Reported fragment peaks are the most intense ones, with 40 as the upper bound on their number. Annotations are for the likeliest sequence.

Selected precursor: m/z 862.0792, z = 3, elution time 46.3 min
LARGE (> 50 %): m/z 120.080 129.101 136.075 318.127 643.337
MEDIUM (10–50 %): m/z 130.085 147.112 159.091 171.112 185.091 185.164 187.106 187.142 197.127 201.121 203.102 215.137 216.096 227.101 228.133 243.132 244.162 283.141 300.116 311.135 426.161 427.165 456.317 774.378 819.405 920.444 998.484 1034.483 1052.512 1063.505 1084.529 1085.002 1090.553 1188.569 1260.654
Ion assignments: [(147.112, "y(1)"), (643.337, "y(6)"), (774.378, "y(7)"), (203.102, "b(2)"), (318.127, "b(3)"), (129.101, "y(1)-H2O"), (130.085, "y(1)-NH3"), (185.091, "b(2)-H2O"), (300.116, "b(3)-H2O")]
Peptide call: TTDVTGTIELPEGVEM(+15.99)VMPGDNIK plus a sodium ion in place of a proton (+21.982 Da), site not determined (confidence 40%)

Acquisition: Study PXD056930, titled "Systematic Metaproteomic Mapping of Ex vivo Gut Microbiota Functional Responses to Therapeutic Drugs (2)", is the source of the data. The sample: organism: human gut metagenome; material: feces (ex vivo cultured gut microbiota). Protein digestion was performed with trypsin. Instrument = Orbitrap Exploris 480; fragmentation = HCD.